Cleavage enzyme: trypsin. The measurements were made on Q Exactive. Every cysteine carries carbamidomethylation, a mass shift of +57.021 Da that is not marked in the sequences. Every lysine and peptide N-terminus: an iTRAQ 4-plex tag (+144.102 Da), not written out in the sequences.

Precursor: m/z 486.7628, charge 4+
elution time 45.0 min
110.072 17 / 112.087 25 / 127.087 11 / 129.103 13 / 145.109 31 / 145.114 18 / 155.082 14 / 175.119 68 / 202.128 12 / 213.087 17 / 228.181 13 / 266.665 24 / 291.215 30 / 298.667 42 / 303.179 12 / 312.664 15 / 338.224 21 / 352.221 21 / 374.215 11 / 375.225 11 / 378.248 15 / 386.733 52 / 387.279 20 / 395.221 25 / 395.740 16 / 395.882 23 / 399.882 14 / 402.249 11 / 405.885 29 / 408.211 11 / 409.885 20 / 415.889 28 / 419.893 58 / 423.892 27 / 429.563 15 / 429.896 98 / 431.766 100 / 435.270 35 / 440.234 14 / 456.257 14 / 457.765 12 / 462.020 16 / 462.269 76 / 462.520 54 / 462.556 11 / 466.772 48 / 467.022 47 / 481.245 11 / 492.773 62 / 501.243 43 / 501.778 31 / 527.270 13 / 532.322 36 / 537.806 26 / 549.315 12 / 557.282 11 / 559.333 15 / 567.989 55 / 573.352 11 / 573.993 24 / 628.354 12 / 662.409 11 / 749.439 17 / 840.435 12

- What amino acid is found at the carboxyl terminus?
  R, arginine.

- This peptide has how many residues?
  Residue count: 14.

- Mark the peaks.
  431.766: y6++ | 462.269: precursor-H3PO4++++ | 175.119: y1 | 492.773: b8-H3PO4++ | 462.520: precursor-H3PO4++++ 13C | 386.733: b6-H3PO4++ | 145.109: intact tag | 537.806: y8++ | 112.087: imm(R-NH3) | 352.221: b5++ | 749.439: y5 | 202.128: b1 | 549.315: b9-H3PO4++ | 303.179: b2 | 375.225: y5++ | 662.409: y4 | 374.215: b3

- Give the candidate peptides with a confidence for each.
  GTAGKS[+79.9663]PDLSSQKR (prob. 99%)

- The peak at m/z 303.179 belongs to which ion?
  The m/z 303.179 peak is b2, meaning the first 2 residues (GT), charge 1+.

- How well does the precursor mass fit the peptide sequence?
  Since the calculated m/z is 486.7623, the error works out to +0.9 ppm.